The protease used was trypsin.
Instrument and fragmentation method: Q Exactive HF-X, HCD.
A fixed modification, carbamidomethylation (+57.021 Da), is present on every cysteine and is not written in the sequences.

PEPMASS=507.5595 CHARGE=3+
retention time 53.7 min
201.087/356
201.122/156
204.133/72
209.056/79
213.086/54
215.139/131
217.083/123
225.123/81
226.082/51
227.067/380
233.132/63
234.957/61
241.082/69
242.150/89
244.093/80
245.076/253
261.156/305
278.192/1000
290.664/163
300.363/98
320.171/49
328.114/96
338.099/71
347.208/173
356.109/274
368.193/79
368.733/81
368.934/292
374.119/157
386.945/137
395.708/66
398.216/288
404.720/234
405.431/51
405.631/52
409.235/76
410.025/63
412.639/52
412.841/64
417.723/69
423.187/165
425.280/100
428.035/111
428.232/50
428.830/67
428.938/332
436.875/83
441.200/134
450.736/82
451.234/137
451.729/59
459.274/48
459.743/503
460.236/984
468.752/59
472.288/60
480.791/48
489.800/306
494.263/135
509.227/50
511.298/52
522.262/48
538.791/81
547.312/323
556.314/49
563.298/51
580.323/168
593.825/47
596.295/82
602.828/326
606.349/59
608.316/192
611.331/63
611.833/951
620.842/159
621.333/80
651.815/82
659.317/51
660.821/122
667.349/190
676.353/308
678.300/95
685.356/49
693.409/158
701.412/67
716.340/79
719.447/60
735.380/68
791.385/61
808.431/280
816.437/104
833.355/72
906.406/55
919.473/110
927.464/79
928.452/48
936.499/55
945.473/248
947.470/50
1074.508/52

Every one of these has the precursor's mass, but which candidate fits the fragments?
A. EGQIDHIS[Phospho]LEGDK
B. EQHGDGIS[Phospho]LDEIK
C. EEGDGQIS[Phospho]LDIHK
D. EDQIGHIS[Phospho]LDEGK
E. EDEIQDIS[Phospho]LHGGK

Choice E, EDEIQDIS[Phospho]LHGGK.

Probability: 0.99
Peaks accounted for: 204.133 -> y2, 217.083 -> a2, 227.067 -> b2-H2O, 245.076 -> b2, 261.156 -> y3, 290.664 -> y6-H3PO4(2+), 347.208 -> y7-H3PO4(2+), 356.109 -> b3-H2O, 374.119 -> b3, 398.216 -> y4, 404.720 -> y8-H3PO4(2+), 468.752 -> y9-H3PO4(2+), 509.227 -> y9-NH3(2+), 511.298 -> y5, 580.323 -> y6-H3PO4, 678.300 -> y6, 693.409 -> y7-H3PO4, 791.385 -> y7, 808.431 -> y8-H3PO4, 906.406 -> y8, 936.499 -> y9-H3PO4